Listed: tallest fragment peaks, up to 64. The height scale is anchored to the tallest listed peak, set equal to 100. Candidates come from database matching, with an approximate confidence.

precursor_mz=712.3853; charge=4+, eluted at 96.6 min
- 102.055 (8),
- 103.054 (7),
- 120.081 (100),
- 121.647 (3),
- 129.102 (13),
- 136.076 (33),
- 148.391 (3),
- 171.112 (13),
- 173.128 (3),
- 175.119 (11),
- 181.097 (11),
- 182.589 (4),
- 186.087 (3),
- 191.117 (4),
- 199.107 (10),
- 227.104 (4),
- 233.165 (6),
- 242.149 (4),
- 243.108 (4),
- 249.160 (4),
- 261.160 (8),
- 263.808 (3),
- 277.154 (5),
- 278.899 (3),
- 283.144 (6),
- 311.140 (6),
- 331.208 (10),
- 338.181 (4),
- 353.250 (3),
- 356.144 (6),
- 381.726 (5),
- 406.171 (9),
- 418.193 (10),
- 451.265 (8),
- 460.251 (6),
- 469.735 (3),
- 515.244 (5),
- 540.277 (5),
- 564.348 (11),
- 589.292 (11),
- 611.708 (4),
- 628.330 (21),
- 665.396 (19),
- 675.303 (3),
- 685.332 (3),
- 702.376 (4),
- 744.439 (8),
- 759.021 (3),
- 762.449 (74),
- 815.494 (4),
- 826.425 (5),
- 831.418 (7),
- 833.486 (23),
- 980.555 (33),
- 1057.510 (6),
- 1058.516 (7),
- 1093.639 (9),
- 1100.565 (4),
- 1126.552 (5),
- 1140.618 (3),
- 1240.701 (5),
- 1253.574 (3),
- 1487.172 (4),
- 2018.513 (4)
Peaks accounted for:
- Imm-F, 120.081
- y6, 762.449
- y8, 980.555
- Imm-Y, 136.076
- y7, 833.486
- b6, 628.330
- y5, 665.396
- int. PT-CO, 171.112
- int. PT-H2O, 181.097
- y1, 175.119
- y4, 564.348
- b4, 418.193
- int. PT, 199.107
- y9, 1093.639
- int. NQY, 406.171
- y3, 451.265
- int. FL, 261.160
- y6-H2O, 744.439
- int. FL-CO, 233.165
- int. YF-CO, 283.144
- int. YF, 311.140
- int. PTVNQ, 540.277
- b5, 515.244
- int. YL, 277.154
- y6²⁺, 381.726
- b8, 826.425
- y10, 1240.701
- y2, 338.181
- int. NQ, 243.108
- int. YL-CO, 249.160
Peptide candidates:
1. SSKDPLPTVNQYLYFLFAPTLIYR (0.99)
Mods: none
Theoretical neutral mass: 2845.5055 Da
Precursor error: +2.3 ppm
Matched intensity: 73%
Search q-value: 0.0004
Protein: Sterol O-acyltransferase 1 (Soat1, Q61263)
Location: 276-299
Organism: Mus musculus
Residues whose order the peaks leave open: S1-D4, P7-T8, V9-Y14

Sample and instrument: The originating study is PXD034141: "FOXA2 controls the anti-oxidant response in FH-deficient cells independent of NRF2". Species: Mus musculus. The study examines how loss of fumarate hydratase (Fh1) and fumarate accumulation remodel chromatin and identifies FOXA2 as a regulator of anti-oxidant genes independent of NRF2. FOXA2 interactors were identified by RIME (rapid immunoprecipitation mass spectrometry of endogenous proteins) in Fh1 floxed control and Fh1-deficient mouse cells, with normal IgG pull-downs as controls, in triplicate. Sample details: strain: Fh1fl/fl cell line; material: cells; genotype: wild type (Fh1 floxed); time: 48 hours culture; extract: RIME immunoprecipitation, on-bead tryptic digest. Proteins were cut into peptides with trypsin. Instrument: Q Exactive HF; fragmentation: HCD.